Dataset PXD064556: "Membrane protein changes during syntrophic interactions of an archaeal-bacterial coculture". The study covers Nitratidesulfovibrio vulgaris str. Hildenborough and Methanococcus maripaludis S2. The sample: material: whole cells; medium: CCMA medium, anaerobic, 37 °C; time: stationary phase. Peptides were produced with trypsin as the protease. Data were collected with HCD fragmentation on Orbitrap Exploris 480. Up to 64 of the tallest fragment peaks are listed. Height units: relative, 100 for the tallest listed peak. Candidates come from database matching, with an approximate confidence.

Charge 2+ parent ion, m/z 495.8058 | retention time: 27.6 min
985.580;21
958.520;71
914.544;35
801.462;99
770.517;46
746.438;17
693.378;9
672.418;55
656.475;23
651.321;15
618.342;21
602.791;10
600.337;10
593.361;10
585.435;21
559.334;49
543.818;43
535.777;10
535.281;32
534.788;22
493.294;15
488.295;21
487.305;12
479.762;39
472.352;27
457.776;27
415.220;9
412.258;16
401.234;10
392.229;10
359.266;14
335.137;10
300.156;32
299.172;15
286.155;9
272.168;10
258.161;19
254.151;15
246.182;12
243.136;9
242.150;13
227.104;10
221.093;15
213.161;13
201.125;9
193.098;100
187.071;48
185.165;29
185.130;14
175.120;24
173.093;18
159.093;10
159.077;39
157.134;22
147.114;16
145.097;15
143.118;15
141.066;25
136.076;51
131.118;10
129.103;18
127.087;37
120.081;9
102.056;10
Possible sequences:
* GYNAIILVK 99%
Modified residues: none
Chemical formula: C47H79N11O12
Theoretical neutral mass: 989.5910 Da
Mass error: +6.1 ppm
Bond coverage: 7 of 8
Protein match: Lipoprotein (DVU_1582, Q72BQ2)
Neutral mass: 989.597 Da
Stretches of unproven order: G1-Y2
Fragment assignments: y_1+ = 147.114, y_2+ = 246.182, y_3+ = 359.266, y_4+ = 472.352, y_5+ = 585.435, y_6+ = 656.475, y_7+ = 770.517, b_2+ = 221.093, b_3+ = 335.137, y_1-H2O+ = 129.103, a_2+ = 193.098, NAI internal = 299.172, NAII internal = 412.258, Imm-Y = 136.076
Further peaks fit a co-eluting peptide: GELVTAIELANAKR/3 at m/z 495.62, with y_1+ = 175.120, b_2+ = 187.071, b_3+ = 300.156, y_4+ = 488.295, y_5+ = 559.334, y_6+ = 672.418, y_7+ = 801.462, y_8+ = 914.544, y_9+ = 985.580